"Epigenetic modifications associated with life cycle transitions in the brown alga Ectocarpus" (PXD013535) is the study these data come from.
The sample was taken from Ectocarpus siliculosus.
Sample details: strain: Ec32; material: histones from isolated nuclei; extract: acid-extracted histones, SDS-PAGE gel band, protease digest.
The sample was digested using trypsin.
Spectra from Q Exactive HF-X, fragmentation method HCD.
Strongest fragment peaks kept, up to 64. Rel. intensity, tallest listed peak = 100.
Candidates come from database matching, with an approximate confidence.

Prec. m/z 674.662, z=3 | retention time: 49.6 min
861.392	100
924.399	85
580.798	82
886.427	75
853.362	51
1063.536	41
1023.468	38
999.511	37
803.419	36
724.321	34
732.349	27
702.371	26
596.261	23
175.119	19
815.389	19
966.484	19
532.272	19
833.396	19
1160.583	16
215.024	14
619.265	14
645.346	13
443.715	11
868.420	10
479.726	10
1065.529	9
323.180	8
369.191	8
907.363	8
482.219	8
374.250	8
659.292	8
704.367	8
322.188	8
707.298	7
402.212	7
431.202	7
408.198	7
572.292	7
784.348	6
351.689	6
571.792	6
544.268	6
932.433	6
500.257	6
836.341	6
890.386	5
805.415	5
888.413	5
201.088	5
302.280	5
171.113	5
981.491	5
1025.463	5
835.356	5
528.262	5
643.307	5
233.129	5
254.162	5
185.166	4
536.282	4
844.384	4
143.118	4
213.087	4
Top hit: GAVDKGDTAAIVAEQNC[+57.0215]FR
Posterior probability: 0.99
Mods: carbamidomethylation on C17 | Chemical formula: C84H136N26O30S | Calculated mass: 2020.9636 Da | Explained intensity: 44% | Taxon: Ectocarpus siliculosus | Observed mass: 2020.964 Da | Stretches of unproven order: G1-D7, T8-A9
Peaks accounted for: int. AV-CO at 143.118, int. AV at 171.113, y1 at 175.119, int. AE at 201.088, y2 at 322.188, b9++ at 408.198, b10++ at 443.715, y3 at 482.219, b11++ at 500.257, y4 at 596.261, b7 at 643.307, y5-NH3 at 707.298, y5 at 724.321, b9 at 815.389, y6-H2O at 835.356, y6-NH3 at 836.341, y6 at 853.362, b10-H2O at 868.420, b10 at 886.427, y7 at 924.399, b11-H2O at 981.491, b11 at 999.511, y8 at 1023.468